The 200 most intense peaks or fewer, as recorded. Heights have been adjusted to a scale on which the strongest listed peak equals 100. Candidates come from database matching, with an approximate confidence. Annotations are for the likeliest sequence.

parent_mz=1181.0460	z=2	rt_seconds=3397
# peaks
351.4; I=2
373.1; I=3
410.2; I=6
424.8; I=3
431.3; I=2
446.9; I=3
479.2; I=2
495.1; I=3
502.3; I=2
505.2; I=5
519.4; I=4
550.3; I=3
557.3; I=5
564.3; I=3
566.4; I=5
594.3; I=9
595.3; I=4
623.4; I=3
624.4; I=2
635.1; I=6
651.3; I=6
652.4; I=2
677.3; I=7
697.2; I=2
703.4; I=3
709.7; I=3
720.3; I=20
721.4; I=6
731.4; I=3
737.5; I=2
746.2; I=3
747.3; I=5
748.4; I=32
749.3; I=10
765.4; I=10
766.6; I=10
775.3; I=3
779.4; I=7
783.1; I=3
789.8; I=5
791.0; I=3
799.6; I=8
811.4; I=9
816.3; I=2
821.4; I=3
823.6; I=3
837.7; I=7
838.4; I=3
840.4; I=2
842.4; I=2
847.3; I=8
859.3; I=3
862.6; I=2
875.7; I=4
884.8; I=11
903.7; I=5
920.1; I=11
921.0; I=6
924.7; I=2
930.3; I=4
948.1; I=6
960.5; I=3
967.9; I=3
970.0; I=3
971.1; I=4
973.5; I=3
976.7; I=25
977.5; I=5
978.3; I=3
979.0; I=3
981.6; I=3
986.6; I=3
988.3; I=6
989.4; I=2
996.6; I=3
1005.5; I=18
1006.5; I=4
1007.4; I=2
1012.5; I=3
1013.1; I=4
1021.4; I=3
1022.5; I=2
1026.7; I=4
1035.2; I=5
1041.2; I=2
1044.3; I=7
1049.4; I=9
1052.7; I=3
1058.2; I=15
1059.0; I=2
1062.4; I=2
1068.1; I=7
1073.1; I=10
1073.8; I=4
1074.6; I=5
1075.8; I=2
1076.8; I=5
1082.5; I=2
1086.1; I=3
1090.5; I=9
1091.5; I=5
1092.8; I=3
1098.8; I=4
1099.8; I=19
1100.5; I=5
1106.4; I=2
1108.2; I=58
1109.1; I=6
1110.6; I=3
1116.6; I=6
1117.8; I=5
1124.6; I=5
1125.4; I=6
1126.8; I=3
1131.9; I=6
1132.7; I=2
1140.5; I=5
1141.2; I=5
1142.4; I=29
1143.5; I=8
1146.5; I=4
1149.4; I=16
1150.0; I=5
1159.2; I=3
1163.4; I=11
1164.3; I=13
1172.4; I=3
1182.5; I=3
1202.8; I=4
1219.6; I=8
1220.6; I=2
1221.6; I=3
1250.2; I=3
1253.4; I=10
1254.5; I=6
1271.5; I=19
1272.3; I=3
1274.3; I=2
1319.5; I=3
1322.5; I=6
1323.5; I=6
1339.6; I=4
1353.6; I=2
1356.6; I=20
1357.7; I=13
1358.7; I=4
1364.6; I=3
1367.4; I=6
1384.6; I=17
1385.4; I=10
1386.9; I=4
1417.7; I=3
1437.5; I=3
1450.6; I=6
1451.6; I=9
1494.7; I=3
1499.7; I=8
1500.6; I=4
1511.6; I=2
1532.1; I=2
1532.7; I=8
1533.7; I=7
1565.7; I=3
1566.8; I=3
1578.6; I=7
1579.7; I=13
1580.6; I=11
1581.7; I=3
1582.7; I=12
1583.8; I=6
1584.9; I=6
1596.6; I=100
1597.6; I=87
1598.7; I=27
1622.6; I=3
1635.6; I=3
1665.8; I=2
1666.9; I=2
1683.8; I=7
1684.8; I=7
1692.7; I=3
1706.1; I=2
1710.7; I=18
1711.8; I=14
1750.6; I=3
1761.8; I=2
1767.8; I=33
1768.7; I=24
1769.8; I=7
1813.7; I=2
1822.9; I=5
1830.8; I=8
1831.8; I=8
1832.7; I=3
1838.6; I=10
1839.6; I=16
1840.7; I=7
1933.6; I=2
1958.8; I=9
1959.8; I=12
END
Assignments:
m/z 410.2: b3
m/z 505.2: b4-H2O
m/z 566.4: a5
m/z 594.3: b5
m/z 595.3: b5 M+1
m/z 623.4: a6
m/z 651.3: b6
m/z 652.4: b6 M+1
m/z 747.3: b7-H2O
m/z 748.4: b7-NH3
m/z 749.3: b7-NH3 M+1
m/z 765.4: b7
m/z 779.4: y6
m/z 884.8: y15^2
m/z 920.1: y16^2
m/z 960.5: b9-NH3
m/z 976.7: y17^2
m/z 1005.5: y8
m/z 1006.5: y8 M+1
m/z 1058.2: y18^2
m/z 1090.5: b10
m/z 1091.5: b10 M+1
m/z 1108.2: b19^2
m/z 1142.4: y9
m/z 1143.5: y9 M+1
m/z 1219.6: b11
m/z 1220.6: b11 M+1
m/z 1271.5: y10
m/z 1339.6: b12-NH3
m/z 1356.6: b12
m/z 1357.7: b12 M+1
m/z 1384.6: y11
m/z 1385.4: y11 M+1
m/z 1499.7: y12
m/z 1500.6: y12 M+1
m/z 1565.7: b14-NH3
m/z 1566.8: b14-NH3 M+1
m/z 1578.6: y13-H2O
m/z 1579.7: y13-NH3
m/z 1580.6: y13-NH3 M+1
m/z 1582.7: b14
m/z 1583.8: b14 M+1
m/z 1596.6: y13
m/z 1597.6: y13 M+1
m/z 1665.8: b15-H2O
m/z 1683.8: b15
m/z 1684.8: b15 M+1
m/z 1710.7: y14
m/z 1711.8: y14 M+1
m/z 1767.8: y15
m/z 1768.7: y15 M+1
m/z 1830.8: b16
m/z 1831.8: b16 M+1
m/z 1838.6: y16
m/z 1958.8: b17
m/z 1959.8: b17 M+1
Assignment: VFYLAGNPDIEHPETM[+15.9949]QQQQ
P(correct): 99%
Modifications: oxidation on M16
Molecular formula: C103H153N27O35S
Calculated monoisotopic mass: 2360.0743 Da
Matched intensity: 54%
Backbone bonds with an ion: 16 of 19
Observed mass: 2360.077 Da
Stretches of unproven order: V1-F2, P13-E14

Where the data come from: The protease here was trypsin. Fragmentation was carried out by CID, with LTQ Orbitrap Velos as the instrument. Fragment tolerance: 0.5 m/z.